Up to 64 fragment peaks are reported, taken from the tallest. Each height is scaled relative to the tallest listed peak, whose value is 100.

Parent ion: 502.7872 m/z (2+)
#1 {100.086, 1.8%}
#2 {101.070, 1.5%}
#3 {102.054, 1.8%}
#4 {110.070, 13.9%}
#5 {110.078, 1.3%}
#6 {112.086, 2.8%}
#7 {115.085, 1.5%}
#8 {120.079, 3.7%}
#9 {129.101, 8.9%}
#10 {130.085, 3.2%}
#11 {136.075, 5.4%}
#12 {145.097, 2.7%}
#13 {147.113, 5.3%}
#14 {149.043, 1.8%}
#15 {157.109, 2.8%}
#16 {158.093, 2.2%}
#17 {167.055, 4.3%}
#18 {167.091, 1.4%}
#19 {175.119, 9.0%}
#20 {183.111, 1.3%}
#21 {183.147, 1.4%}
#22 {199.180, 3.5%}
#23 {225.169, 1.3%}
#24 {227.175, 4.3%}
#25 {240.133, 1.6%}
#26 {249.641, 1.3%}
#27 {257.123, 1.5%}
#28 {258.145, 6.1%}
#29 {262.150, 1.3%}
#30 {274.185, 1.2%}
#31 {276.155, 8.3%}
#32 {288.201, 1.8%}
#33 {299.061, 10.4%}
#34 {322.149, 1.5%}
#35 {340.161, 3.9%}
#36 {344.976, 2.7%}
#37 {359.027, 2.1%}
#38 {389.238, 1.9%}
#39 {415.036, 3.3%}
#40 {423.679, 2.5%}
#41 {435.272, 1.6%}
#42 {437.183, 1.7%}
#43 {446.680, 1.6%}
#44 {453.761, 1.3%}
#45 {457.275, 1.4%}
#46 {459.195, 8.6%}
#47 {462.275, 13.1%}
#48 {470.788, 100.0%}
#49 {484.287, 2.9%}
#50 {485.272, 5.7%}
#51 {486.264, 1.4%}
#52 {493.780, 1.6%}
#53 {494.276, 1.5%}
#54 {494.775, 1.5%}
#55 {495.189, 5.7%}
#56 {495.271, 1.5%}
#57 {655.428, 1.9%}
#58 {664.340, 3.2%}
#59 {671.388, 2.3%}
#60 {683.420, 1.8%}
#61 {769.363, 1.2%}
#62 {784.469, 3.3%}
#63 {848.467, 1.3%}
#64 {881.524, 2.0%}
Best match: RIVLSNM[Oxidation]R, probability 0.90
Theoretical neutral mass: 1003.5597 Da | Mass error: +0.2 ppm | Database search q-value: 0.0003 | From protein: IQ motif and SEC7 domain-containing protein 1 (Iqsec1, Q8R0S2) | Organism: Mus musculus | Residues the ladder does not order: I2-N6
Annotated peaks: 112.09 = imm R-NH3, 157.11 = y(1)-H2O, 158.09 = y(1)-NH3, 175.12 = y(1), 322.15 = y(2), 470.79 = precursor-CH4SO 2+, 493.78 = precursor-H2O 2+, 494.28 = precursor-NH3 2+, 494.78 = precursor-NH3 2+ M+1, 655.43 = a(6), 671.39 = y(6)-CH4SO, 683.42 = b(6), 784.47 = y(7)-CH4SO, 848.47 = y(7)

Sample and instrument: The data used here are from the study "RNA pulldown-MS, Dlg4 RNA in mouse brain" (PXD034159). Organism: Mus musculus. Recorded for this sample: material: brain lysate; extract: RNA pulldown eluate (biotin elution). Protease used: trypsin. Instrument for these spectra: Q Exactive HF.